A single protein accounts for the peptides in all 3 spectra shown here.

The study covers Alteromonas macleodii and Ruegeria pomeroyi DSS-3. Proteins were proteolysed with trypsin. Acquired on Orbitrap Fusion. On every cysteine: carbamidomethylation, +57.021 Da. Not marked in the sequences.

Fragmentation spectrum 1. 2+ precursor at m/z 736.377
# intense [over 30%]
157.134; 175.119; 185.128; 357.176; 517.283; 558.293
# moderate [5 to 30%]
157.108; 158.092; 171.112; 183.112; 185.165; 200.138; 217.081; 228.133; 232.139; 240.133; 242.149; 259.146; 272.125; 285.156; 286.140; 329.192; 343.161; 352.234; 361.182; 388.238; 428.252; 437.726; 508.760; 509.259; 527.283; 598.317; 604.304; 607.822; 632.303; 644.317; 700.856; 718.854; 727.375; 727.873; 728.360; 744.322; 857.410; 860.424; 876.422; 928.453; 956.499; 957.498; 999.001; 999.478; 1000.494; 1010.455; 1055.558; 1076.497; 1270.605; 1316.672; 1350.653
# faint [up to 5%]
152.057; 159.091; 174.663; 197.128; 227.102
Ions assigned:
175.119 y1 +R
232.139 y2 +G
388.238 y3 +R
517.283 y4 +E
632.303 y5 +D
437.726 y7 2+ +LE
508.760 y9 2+ +AA
558.293 y10 2+ +V
644.317 y12 2+ +GD
700.856 y13 2+ +L
185.128 b2 +AL
242.149 b3 +G
357.176 b4 +D
527.283 b6 +VA
598.317 b7 +A
157.108 y1-H2O
158.092 y1-NH3
744.322 y6-NH3
857.410 y7-NH3
928.453 y8-NH3
999.478 y9-NH3
1270.605 y12-NH3
157.134 a2
727.375 precursor-H2O 2+
727.873 precursor-NH3 2+
171.112 int LG
272.125 int GDV
286.140 int LGD
343.161 int GDVA
509.259 y9 2+ M+1
Possible peptides:
- ALGDVAALEDERGR - high

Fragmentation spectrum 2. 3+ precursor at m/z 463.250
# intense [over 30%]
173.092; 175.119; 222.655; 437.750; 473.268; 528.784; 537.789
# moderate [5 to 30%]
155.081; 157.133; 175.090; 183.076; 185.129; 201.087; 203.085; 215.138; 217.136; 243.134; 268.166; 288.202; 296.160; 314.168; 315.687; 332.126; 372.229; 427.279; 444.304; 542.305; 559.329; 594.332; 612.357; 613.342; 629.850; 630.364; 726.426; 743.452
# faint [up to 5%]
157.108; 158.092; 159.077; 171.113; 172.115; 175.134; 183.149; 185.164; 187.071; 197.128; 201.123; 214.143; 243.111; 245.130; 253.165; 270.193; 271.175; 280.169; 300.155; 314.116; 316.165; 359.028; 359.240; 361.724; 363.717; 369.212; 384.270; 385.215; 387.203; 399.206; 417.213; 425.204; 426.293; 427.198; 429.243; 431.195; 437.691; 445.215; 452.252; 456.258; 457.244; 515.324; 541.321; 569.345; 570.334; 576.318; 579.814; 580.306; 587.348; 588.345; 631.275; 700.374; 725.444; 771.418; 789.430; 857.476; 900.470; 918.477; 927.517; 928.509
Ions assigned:
175.119 y1 +R
444.304 y3 +LR
222.655 y3 2+
559.329 y4 +D
280.169 y4 2+
630.364 y5 +A
315.687 y5 2+
743.452 y6 +I
372.229 y6 2+
437.750 y7 2+ +M
473.268 y8 2+ +A
537.789 y9 2+ +E
594.332 y10 2+ +L
629.850 y11 2+ +A
201.087 b2 +EA
314.168 b3 +L
157.108 y1-H2O
158.092 y1-NH3
426.293 y3-H2O
427.279 y3-NH3
214.143 y3-NH3 2+
541.321 y4-H2O
542.305 y4-NH3
612.357 y5-H2O
613.342 y5-NH3
725.444 y6-H2O
726.426 y6-NH3
363.717 y6-NH3 2+
927.517 y8-H2O
928.509 y8-NH3
528.784 y9-H2O 2+
183.076 b2-H2O
296.160 b3-H2O
425.204 b4-H2O
173.092 a2
457.244 precursor-H2O 3+
157.133 int AL-CO
159.077 int AD-CO
175.090 int AM-CO
185.129 int AL
187.071 int AD
203.085 int AM
215.138 int LE-CO
217.136 int MI-CO
243.134 int LE
245.130 int MI
270.193 int LR
300.155 int IAD
314.116 int EAM-H2O
332.126 int EAM
387.203 int AMIA
431.195 int MIAD
456.258 int ADLR
Possible peptides:
- EALEAMIADLRR - high

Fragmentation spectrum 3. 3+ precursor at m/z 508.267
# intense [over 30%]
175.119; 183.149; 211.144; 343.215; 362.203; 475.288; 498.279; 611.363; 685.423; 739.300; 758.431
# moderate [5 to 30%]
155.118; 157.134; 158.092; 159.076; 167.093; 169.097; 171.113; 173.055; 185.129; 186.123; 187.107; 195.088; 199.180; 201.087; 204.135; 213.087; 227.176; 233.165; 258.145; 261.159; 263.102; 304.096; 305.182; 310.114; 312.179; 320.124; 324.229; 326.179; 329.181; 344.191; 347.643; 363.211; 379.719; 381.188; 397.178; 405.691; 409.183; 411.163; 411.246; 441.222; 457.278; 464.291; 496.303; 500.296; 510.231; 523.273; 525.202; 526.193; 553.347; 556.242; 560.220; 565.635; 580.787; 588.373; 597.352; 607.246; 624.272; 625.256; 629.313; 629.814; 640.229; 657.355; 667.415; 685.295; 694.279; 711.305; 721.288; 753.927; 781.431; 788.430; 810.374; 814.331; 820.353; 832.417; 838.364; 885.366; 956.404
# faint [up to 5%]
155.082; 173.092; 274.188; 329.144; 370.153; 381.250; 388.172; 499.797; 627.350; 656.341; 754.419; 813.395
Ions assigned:
204.135 y2 +GK
305.182 y3 +T
362.203 y4 +G
475.288 y5 +L
588.373 y6 +L
685.423 y7 +P
343.215 y7 2+
409.183 b4
510.231 b5 +T
625.256 b6 +D
739.300 b7 +N
370.153 b7 2+
838.364 b8 +V
186.123 y2-H2O
344.191 y4-H2O
173.092 y4-NH3 2+
457.278 y5-H2O
667.415 y7-H2O
498.279 y10-H2O 2+
607.246 b6-H2O
721.288 b7-H2O
820.353 b8-H2O
187.107 a2
381.188 a4
711.305 a7
810.374 a8
310.114 int DGH
324.229 int PLL
329.144 int DNV
329.181 int LGTG
381.250 int PLLG
411.163 int DGHT
Possible peptides:
- VDGHTDNVPLLGTGK - high
Probably mixed in: LFDGMAAEEDEHR, 3+, precursor 507.22. Ions: y1 175.119, b2 261.159, y2 312.179, y3 441.222, y6 814.331, y7 885.366, y8 956.404

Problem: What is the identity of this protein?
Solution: OmpA domain protein (SPO3171, Q5LNN2, Ruegeria pomeroyi).

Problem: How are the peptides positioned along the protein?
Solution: ALGDVAALEDERGR (142-155), EALEAMIADLRR (189-200), VDGHTDNVPLLGTGK (689-703).

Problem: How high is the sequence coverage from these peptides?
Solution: 5%, that is 41 of 766 residues.